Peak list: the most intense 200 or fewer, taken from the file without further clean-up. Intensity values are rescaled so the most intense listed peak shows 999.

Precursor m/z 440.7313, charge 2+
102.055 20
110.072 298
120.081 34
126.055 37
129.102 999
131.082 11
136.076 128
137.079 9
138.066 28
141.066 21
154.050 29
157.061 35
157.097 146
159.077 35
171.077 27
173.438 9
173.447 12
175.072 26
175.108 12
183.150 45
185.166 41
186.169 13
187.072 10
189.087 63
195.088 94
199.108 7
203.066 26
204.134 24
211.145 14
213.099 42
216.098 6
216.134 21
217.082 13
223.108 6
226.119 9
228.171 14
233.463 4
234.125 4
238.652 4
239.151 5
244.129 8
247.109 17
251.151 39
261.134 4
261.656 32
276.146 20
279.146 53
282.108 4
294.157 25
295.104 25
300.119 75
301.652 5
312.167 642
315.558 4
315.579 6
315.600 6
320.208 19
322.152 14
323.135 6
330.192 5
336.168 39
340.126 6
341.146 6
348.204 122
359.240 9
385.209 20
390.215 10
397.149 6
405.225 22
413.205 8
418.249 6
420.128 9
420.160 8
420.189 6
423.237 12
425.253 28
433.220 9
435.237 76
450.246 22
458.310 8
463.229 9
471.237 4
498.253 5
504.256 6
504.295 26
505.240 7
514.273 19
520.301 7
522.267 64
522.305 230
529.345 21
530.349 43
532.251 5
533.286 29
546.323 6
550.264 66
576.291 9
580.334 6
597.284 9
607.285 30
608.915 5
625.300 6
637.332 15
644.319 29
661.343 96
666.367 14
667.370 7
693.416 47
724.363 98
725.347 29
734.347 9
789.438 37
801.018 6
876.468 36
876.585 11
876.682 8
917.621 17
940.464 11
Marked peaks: 110.072: immonium H | 129.102: a2 | 157.097: b2 | 175.072: internal SD-CO | 175.108: y2 | 183.150: internal PI-CO | 195.088: internal HG | 203.066: internal SD | 211.145: internal PI | 216.134: a3 | 226.119: b3-H2O | 244.129: b3 | 251.151: internal IH | 261.656: y5++ | 282.108: internal SDP-H2O | 294.157: y3-H2O | 300.119: internal SDP | 312.167: y3 | 341.146: b4-H2O | 348.204: internal PIH | 405.225: internal PIHG | 413.205: internal SDPI | 425.253: y4 | 463.229: internal DPIH | 522.305: y5 | 637.332: y6 | 724.363: y7
ID: GVSDPIHGV
Confidence: 99%
Chemical formula: C38H61N11O13
Calculated mass: 879.4450 Da
Precursor error: +3.4 ppm
Share of listed intensity explained: 62%
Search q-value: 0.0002
Measured neutral mass: 879.448 Da
Order taken from the database: G1-V2, G8-V9

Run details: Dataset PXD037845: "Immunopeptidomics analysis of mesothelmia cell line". Taxon: Homo sapiens. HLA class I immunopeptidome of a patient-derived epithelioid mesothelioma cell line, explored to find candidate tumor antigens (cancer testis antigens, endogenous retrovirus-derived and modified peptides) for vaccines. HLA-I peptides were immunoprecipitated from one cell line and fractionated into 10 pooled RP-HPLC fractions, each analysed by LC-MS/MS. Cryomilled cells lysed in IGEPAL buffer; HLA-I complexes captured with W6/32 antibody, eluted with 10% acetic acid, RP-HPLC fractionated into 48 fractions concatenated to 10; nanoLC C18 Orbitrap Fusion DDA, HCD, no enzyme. No protease was added before measurement. The instrument in this experiment was Orbitrap Fusion.